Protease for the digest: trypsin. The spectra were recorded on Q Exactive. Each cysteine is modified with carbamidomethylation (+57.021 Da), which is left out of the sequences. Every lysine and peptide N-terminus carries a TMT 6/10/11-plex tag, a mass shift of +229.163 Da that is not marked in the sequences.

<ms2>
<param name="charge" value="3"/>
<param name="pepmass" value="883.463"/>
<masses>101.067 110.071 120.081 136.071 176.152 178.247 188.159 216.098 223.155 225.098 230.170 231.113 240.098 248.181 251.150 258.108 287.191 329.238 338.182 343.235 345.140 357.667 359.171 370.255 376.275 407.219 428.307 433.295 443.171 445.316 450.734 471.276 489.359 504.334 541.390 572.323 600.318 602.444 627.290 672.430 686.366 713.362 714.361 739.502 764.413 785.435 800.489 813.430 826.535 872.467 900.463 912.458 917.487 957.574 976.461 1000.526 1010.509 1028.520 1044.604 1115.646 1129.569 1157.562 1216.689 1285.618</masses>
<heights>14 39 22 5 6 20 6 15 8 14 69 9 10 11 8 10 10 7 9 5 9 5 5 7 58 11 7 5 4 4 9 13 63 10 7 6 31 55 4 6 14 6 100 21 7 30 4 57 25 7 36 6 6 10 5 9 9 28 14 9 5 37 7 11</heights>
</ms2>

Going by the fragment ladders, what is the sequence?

Converting the precursor at m/z 883.463 (3+) to neutral mass gives 2647.367 Da.

Here is the y series, read from the C-terminus and starting from water plus a proton (19.018):
y1 376.275: +357.257 = K(+229.16)
y2 489.359: +113.084 = L/I
y3 602.444: +113.085 = L/I
y4 739.502: +137.058 = H
y5 826.535: +87.033 = S
y6 957.574: +131.039 = M
y7 1044.604: +87.030 = S
y8 1115.646: +71.042 = A
y9 1216.689: +101.043 = T
What is left from the last y ion to MH+: 1431.69 = an open gap

Here is the b series, read from the N-terminus and starting from a proton (1.007):
b1 287.191: +286.184 = G with the terminal +229.16
b3 471.276: +184.085 = a mass that would fit P + S
b4 600.318: +129.042 = E
b5 714.361: +114.043 = N
b6 813.430: +99.069 = V
b7 900.463: +87.033 = S
b8 1028.520: +128.057 = Q
b9 1157.562: +129.042 = E
b10 1285.618: +128.056 = Q

From b 1285.618, y 1216.689 and the neutral mass: 147.07 = F

Sequence with mass gaps: G<gap 184.085>ENVSQEQFTASMSHLLK. L = Leu or Ile.

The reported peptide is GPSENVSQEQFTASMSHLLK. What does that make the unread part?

184.085: PS, 184.085 by calculation
Calculated mass 2647.368 Da; observed 2647.367 Da.

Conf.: 0.99
Fragment matches: 714.361 = b5, 230.170 = tag ion, 489.359 = y2, 376.275 = y1, 813.430 = b6, 602.444 = y3, 110.071 = imm. H, 1157.562 = b9, 900.463 = b7, 600.318 = b4, 785.435 = a6, 1028.520 = b8, 826.535 = y5, 120.081 = imm. F, 739.502 = y4, 216.098 = internal-SQ, 225.098 = internal-SH, 686.366 = a5, 1044.604 = y7, 471.276 = b3, 1285.618 = b10, 957.574 = y6, 258.108 = internal-QE, 287.191 = b1, 240.098 = internal-QE-H2O, 338.182 = internal-SHL, 1115.646 = y8, 345.140 = internal-SQE, 1010.509 = b8-H2O, 1000.526 = a8, 251.150 = internal-HL, 223.155 = internal-HL-CO, 872.467 = a7, 370.255 = y4++, 1216.689 = y9, 572.323 = a4, 1129.569 = a9, 443.171 = internal-SMSH